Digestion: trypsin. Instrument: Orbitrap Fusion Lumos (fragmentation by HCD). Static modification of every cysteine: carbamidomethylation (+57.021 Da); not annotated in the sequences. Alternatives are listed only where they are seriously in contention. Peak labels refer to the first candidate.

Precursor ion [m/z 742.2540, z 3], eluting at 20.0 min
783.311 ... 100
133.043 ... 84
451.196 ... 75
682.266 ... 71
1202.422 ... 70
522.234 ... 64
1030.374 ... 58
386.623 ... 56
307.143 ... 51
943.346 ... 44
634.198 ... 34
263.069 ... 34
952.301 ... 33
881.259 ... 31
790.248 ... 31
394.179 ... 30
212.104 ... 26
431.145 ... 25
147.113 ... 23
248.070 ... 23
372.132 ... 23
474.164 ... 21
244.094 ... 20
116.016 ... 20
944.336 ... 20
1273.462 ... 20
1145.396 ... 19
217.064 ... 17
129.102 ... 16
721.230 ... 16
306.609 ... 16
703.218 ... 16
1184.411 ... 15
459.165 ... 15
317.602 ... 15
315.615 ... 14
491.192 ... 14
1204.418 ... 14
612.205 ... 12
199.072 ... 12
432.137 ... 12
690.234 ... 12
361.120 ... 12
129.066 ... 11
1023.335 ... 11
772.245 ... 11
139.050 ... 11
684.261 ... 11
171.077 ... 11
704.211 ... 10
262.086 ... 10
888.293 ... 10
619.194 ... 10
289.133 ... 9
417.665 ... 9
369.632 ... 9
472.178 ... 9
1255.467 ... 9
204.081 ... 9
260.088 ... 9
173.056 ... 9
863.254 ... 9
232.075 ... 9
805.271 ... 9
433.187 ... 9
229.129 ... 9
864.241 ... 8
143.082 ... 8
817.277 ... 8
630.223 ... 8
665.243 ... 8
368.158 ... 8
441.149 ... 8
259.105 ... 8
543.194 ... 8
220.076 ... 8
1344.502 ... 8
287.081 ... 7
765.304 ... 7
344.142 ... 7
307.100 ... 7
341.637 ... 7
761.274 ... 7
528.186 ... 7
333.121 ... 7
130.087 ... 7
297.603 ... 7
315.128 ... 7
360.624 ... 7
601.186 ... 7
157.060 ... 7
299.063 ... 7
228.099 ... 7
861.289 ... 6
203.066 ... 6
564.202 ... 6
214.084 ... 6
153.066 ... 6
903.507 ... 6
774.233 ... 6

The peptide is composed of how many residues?
The peptide has 20 residues.

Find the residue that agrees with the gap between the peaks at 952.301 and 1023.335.
The spacing comes out at 71.034. That corresponds to alanine (A), residue mass 71.037.

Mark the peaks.
147.113 is y1+, 307.143 is y2+, 394.179 is y3+, 451.196 is y4+, 522.234 is y5+, 682.266 is y6+, 341.637 is y6++, 783.311 is y7+, 943.346 is y8+, 472.178 is y8++, 1030.374 is y9+, 1145.396 is y10+, 1202.422 is y11+, 1273.462 is y12+, 1344.502 is y13+, 263.069 is b2+, 474.164 is b4+, 634.198 is b5+, 721.230 is b6+, 881.259 is b7+, 952.301 is b8+, 1023.335 is b9+, 129.102 is y1-H2O+, 130.087 is y1-NH3+, 289.133 is y2-H2O+, 433.187 is y4-H2O+, 665.243 is y6-NH3+, 333.121 is y6-NH3++, 765.304 is y7-H2O+, 564.202 is y10-H2O++, 1184.411 is y11-H2O+, 1255.467 is y12-H2O+, 199.072 is b2-CH4SO+, 703.218 is b6-H2O+, 704.211 is b6-NH3+, 863.254 is b7-H2O+, 864.241 is b7-NH3+, 888.293 is b8-CH4SO+, 129.066 is int. AG, 143.082 is int. AA, 173.056 is int. GD, 203.066 is int. DS, 204.081 is int. CA-CO, 212.104 is int. PN, 220.076 is int. CS-CO, 232.075 is int. CA, 244.094 is int. AGD, 248.070 is int. CS, 260.088 is int. GDS, 262.086 is int. CT, 315.128 is int. AAGD, 372.132 is int. PNC, 459.165 is int. PNCS, 619.194 is int. PNCSC, 690.234 is int. PNCSCA, 133.043 is immonium C(cam)

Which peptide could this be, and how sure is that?
M[Oxidation]DPNCSCAAGDSCTCAGSCK
Probability correct: 0.99

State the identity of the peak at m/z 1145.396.
m/z 1145.396 is labelled y10+, which refers to the last 10 residues (DSCTCAGSCK), charge 1+.

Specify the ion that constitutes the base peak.
m/z: 783.311 | Ion: y7+ | Description: the last 7 residues (TCAGSCK), charge 1+

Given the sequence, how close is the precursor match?
The calculated m/z equals 742.2545; accordingly, the error equals -0.7 ppm.

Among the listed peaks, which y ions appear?
y1, y2, y3, y4, y5, y6, y7, y8, y9, y10, y11, y12 and y13.